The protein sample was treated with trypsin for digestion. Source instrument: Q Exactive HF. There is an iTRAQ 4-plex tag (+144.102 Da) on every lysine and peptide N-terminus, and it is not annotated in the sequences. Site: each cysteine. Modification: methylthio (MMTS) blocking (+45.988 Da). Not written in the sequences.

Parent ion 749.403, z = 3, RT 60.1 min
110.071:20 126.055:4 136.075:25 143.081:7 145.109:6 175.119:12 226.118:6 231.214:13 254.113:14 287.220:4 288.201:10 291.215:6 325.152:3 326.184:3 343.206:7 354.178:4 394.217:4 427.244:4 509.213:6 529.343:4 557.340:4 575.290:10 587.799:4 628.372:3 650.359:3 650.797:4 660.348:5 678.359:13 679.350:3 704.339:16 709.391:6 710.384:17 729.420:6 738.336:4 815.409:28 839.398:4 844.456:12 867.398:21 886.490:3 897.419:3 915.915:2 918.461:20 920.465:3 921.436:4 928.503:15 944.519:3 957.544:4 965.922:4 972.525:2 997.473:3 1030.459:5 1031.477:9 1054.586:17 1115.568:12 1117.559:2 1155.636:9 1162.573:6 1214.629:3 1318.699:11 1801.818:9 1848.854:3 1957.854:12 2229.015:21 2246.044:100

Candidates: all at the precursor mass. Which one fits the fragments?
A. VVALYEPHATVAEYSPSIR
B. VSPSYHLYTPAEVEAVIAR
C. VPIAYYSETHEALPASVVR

The answer is VSPSYHLYTPAEVEAVIAR, option B. Matched b and y ion counts: 3 for A, 10 for B and 2 for C.

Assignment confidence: secure
Peak annotations:
* 110.07 = imm(H)
* 136.08 = imm(Y)
* 145.11 = whole tag
* 175.12 = y1
* 529.34 = y5
* 587.80 = b9-H2O^2+
* 650.36 = a5
* 660.35 = b5-H2O
* 678.36 = b5
* 815.41 = b6
* 886.49 = y8
* 928.50 = b7
* 957.54 = y9
* 1054.59 = y10
* 1155.64 = y11
* 1318.70 = y12
Likely co-fragmented peptide: AMLDEYYVGDVDTATIPAR/3 at m/z 748.70, with y3 343.21, y5 557.34, b5 704.34, y7 729.42, y8 844.46, b6 867.40, y11 1115.57, y12 1214.63